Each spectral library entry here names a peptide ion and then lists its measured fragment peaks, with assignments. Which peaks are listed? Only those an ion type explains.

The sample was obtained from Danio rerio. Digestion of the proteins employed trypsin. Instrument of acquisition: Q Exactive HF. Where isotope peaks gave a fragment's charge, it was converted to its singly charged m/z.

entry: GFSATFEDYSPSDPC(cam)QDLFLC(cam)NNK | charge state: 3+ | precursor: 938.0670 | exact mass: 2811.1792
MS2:
261.158 (1718) = y2+
274.119 (1569) = b3-H2O+
375.200 (2272) = y3+
386.151 (1196) = internal PC(cam)Q
446.207 (1507) = b5-H2O+
501.176 (3188) = internal DPC(cam)Q
518.212 (1374) = y4-NH3+
535.228 (4732) = y4+
593.272 (1156) = b6-H2O+
614.266 (1128) = internal PC(cam)QDL
648.313 (7079) = y5+
696.305 (1134) = y11-NH3++
795.386 (6811) = y6+
854.382 (3006) = y14++
855.365 (1180) = b8+
908.456 (4442) = y7+
1000.396 (981) = b9-H2O+
1018.425 (1298) = b9+
1023.493 (6848) = y8+
1087.446 (1750) = b10-H2O+
1151.560 (4834) = y9+
1408.627 (9999) = y11+
Probability correct: 99%